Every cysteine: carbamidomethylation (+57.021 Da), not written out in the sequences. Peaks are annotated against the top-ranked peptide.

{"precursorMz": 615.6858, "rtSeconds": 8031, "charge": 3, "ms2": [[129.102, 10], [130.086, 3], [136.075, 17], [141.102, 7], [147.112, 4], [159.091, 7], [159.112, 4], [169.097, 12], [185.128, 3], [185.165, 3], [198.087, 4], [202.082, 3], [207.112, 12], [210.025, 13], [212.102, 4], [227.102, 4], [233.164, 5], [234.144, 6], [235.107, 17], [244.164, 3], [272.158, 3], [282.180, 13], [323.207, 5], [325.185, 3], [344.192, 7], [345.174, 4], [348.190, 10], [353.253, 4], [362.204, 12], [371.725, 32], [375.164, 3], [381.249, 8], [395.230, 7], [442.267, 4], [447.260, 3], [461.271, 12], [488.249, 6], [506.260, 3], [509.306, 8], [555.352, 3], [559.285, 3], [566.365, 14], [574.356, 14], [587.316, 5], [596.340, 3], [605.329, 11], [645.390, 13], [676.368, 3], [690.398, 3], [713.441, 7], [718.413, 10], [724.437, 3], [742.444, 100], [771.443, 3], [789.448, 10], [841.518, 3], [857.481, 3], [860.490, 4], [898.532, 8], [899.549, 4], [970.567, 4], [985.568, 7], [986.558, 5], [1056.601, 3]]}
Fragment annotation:
147.112,y1
234.144,y2
362.204,y3
461.271,y4
574.356,y5
645.390,y6
742.444,y7
371.725,y7++
841.518,y8
898.532,y9
985.568,y10
1056.601,y11
235.107,b2
348.190,b3
447.260,b4
605.329,b6
718.413,b7
789.448,b8
860.490,b9
129.102,y1-H2O
130.086,y1-NH3
344.192,y3-H2O
345.174,y3-NH3
724.437,y7-H2O
587.316,b6-H2O
771.443,b8-H2O
207.112,a2
141.102,int PA-CO
169.097,int PA
185.128,int AL
272.158,int SAI
282.180,int PAL
325.185,int GVPA
381.249,int VPAL
509.306,int PALVQ
596.340,int PALVQS
136.075,imm Y
Likeliest peptide: YALVSAIAASGVPALVQSK (high)
Formula: C84H141N21O25
Mass error: -2.8 ppm
Explained intensity: 76%
Backbone bonds with an ion: 16 of 18
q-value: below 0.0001
Measured neutral mass: 1844.036 Da
Residues whose order the peaks leave open: Y1-A2, S5-A6

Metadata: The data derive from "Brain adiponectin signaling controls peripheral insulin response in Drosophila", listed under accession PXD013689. The sample was obtained from Drosophila melanogaster. Sample details: material: whole larvae lysate; extract: anti-Myc immunoprecipitation. Protease used: trypsin. MS instrument: Q Exactive.